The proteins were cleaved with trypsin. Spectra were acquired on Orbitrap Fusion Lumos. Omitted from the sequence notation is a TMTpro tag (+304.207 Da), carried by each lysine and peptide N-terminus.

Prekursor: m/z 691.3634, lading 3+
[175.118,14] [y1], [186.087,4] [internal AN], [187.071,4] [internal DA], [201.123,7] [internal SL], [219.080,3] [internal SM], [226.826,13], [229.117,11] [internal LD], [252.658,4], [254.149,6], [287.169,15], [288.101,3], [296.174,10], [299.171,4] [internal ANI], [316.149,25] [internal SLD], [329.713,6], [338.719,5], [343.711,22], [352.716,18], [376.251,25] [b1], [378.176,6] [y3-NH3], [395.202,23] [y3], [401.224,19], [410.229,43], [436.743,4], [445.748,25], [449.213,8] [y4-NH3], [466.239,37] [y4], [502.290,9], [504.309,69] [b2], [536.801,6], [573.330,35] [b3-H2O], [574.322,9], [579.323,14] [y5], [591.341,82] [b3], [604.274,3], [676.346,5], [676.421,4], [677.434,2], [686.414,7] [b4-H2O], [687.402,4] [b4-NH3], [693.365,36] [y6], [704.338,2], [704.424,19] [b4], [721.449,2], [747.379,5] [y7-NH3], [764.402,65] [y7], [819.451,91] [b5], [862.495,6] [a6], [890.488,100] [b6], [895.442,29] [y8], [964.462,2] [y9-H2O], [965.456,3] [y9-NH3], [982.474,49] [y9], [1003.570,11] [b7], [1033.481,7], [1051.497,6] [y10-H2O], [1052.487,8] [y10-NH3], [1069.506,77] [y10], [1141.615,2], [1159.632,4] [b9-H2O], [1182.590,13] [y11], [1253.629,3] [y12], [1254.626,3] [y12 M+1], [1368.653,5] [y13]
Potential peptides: {"AQSLDALSSMANIAGYR": 0.99}
Mods: only the fixed ones
Elemental formula: C82[13C]7H147N23[15N]2O29S
Theoretical neutral mass: 2071.0693 Da
Precursor mass error: -0.4 ppm
Intensity explained: 79%
Bonds covered: 15 of 16
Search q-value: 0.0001
Measured neutral mass: 2071.068 Da
Residues whose order the peaks leave open: G15-Y16